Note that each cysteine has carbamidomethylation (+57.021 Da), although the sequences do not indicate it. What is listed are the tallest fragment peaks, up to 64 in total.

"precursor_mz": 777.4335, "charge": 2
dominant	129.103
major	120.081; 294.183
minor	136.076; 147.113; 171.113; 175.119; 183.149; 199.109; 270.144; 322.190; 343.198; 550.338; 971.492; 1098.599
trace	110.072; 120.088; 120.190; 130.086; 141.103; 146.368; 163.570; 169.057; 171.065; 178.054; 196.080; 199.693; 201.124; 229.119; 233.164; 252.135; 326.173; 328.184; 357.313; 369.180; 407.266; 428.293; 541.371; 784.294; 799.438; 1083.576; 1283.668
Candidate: KVDIIADAAYSIFK
Estimated confidence: 0.90
Other contenders: none found
Mods: none | Precursor error: +1.5 ppm | Bonds covered: 6 of 13 | Order not shown by the fragments: K1-D3, I5-D7, A8-S11
Annotated peaks: 147.113 y1, 294.183 y2, 407.266 y3, 799.438 y7, 1098.599 y10, 343.198 b3, 129.103 y1-H2O, 130.086 y1-NH3, 326.173 b3-NH3, 120.081 Imm-F, 136.076 Imm-Y

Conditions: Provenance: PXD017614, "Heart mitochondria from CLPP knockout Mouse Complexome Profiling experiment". The origin of the sample is Mus musculus. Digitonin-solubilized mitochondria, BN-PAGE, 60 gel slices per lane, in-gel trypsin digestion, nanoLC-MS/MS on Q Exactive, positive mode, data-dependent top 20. Conditions of this sample: material: heart mitochondria; extract: digitonin, BN-PAGE gel slices. Digestion: trypsin. The mass spectrometer used for acquisition was Q Exactive. The software merged each recognised isotope cluster into one peak at charge 1.